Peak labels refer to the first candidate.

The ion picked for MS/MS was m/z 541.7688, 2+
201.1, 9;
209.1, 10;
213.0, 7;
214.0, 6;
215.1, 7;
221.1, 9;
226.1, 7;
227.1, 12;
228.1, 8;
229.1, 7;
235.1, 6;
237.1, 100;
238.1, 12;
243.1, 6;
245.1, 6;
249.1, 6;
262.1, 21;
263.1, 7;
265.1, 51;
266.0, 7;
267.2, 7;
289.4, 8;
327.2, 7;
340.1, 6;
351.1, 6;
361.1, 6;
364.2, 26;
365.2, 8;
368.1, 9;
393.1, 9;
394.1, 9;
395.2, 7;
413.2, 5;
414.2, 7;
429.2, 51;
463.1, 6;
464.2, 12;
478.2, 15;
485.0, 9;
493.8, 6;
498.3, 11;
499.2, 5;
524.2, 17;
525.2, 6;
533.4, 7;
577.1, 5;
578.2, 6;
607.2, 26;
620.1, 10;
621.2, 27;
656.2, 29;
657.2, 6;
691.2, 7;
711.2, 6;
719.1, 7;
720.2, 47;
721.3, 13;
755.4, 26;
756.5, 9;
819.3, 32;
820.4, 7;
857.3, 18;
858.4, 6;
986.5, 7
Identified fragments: 262.1: y2+ +DK, 393.1: y3+ +M, 620.1: y5+ +NL, 429.2: y7++ +HV, 227.1: b2+ +PE, 364.2: b3+ +H, 463.1: b4+ +V, 209.1: b2-H2O+, 365.2: b3+ isotope
Plausible peptides: {"PEHVNLMDK": "98%"}
Modified residues: none; Molecular formula: C46H75N13O15S; From protein: Uncharacterized protein YwhD (ywhD, P70996); Residues: 117-125; Species: Bacillus subtilis

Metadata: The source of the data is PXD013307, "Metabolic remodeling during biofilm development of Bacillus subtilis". Species: Bacillus subtilis subsp. subtilis NCIB 3610 = ATCC 6051 = DSM 10. enzyme=trypsin. MS2 fragmentation method: HCD. Expect fragment mass errors of up to 0.5 m/z.